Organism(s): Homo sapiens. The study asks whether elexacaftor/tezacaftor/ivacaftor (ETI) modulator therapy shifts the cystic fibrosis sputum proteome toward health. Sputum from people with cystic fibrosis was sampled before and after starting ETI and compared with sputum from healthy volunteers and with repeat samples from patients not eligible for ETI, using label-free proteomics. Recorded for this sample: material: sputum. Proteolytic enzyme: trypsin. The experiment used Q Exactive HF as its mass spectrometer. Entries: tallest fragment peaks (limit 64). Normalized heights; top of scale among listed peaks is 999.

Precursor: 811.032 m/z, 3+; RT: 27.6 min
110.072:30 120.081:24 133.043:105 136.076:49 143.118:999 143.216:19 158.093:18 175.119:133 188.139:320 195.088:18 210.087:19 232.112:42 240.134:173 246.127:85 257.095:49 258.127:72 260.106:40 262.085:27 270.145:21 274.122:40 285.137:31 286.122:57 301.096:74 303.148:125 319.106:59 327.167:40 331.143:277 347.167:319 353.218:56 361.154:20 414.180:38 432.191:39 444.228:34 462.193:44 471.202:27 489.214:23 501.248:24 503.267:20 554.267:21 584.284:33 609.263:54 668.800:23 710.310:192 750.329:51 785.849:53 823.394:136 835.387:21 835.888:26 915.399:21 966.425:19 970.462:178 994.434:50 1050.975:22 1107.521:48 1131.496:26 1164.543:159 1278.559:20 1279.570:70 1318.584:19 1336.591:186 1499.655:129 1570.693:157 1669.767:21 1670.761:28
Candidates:
  [+57.0215]-LC[+57.0215]LGTC[+57.0215]VAYGDGHFITFDGDR, 80%
Precursor neutral mass: 2430.074 Da
Fragment assignments: 175.119 = y1, 347.167 = y3, 462.193 = y4, 609.263 = y5, 710.310 = y6, 823.394 = y7, 970.462 = y8, 1107.521 = y9, 554.267 = y9++, 1164.543 = y10, 1279.570 = y11, 1336.591 = y12, 668.800 = y12++, 1499.655 = y13, 750.329 = y13++, 1570.693 = y14, 785.849 = y14++, 1669.767 = y15, 835.387 = y15++, 915.399 = y16++, 994.434 = y18++, 1050.975 = y19++, 331.143 = b2, 444.228 = b3, 501.248 = b4, 158.093 = y1-NH3, 1318.584 = y12-H2O, 584.284 = b5-H2O, 143.118 = a1, 303.148 = a2, 195.088 = int GH, 232.112 = int C[+57.0215]V-CO, 246.127 = int C[+57.0215]L-CO, 260.106 = int C[+57.0215]V, 262.085 = int TC[+57.0215], 274.122 = int C[+57.0215]L, 285.137 = int HF, 301.096 = int GTC[+57.0215]-H2O, 319.106 = int GTC[+57.0215], 361.154 = int TC[+57.0215]V, 432.191 = int C[+57.0215]LGT, 110.072 = imm. H, 120.081 = imm. F, 133.043 = imm. C(cam), 136.076 = imm. Y, 835.888 = y15++ isotope, 1670.761 = y15 isotope